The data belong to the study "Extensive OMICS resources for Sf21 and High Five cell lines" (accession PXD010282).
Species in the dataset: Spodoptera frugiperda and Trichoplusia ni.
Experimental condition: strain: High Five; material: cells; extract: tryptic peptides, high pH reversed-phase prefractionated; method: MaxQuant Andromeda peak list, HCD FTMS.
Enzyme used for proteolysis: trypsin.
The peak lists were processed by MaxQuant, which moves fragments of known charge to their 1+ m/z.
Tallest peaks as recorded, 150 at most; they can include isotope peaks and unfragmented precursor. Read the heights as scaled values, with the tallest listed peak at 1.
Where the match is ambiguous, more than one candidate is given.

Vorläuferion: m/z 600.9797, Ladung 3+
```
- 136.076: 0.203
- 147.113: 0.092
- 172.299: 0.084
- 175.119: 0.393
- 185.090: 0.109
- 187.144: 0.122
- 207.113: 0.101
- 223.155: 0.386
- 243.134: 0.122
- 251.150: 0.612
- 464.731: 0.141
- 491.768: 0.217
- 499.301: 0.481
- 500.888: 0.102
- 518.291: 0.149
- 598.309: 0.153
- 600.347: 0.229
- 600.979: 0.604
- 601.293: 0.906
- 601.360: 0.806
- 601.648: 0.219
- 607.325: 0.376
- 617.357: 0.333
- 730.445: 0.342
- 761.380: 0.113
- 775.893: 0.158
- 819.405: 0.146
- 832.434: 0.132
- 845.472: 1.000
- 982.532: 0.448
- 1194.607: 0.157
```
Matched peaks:
175.12	y1
223.16	a2
243.13	int(LE)
251.15	b2
491.77	y8++
518.29	y4
600.98	prec+++
607.33	b5
617.36	y5
730.45	y6
775.89	y13++
819.41	b7
832.43	y14++
845.47	y7
982.53	y8
1194.61	y10
Proposed sequence: HLEINPDHS(+27.99)IVETLR - probable
Mods: formylation on S9; Calculated mass: 1799.9166 Da; Precursor error: +0.4 ppm; Residues the ladder does not order: E3-N5, P6-D7, E12-L14